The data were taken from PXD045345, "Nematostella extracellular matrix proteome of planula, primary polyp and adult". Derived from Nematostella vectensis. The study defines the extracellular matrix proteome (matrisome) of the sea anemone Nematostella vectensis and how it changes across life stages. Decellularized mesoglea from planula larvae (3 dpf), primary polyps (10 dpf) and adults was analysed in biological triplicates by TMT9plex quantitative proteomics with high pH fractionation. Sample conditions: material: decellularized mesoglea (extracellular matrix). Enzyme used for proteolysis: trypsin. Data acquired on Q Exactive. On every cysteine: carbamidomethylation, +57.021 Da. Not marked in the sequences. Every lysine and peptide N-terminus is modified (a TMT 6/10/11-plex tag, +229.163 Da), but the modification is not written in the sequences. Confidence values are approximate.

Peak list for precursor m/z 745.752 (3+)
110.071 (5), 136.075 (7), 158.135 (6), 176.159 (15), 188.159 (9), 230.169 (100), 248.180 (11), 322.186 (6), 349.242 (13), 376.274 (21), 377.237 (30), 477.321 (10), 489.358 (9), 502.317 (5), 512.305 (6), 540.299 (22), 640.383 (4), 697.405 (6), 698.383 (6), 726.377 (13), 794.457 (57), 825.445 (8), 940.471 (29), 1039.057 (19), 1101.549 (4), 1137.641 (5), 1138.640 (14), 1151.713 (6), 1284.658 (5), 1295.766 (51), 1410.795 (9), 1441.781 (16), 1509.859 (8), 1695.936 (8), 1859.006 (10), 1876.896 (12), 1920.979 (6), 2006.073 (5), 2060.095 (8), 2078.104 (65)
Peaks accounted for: immonium Y 136.08; tag ion 230.17; a1 349.24; y1 376.27; b1 377.24; y2 477.32; internal GSK 502.32; a2 512.31; b2 540.30; y3 640.38; y4 697.41; a3 698.38; b3 726.38; y5 794.46; b4 825.45; b5 940.47; y6 1151.71; y8 1295.77; y9 1410.80; b8 1441.78; y10 1509.86; y11 1695.94; y12 1859.01
Peptide call: FYWVDGSKPGYTK [99%]
PTMs: only the fixed ones | Molecular formula: C99[13C]12H162N19[15N]3O26 | Matched intensity: 69% | Backbone bonds with an ion: 11 of 12 | Source protein: C-type lectin domain-containing protein (NEMVEDRAFT_v1g102786, A7S362) | Position in protein: 75-87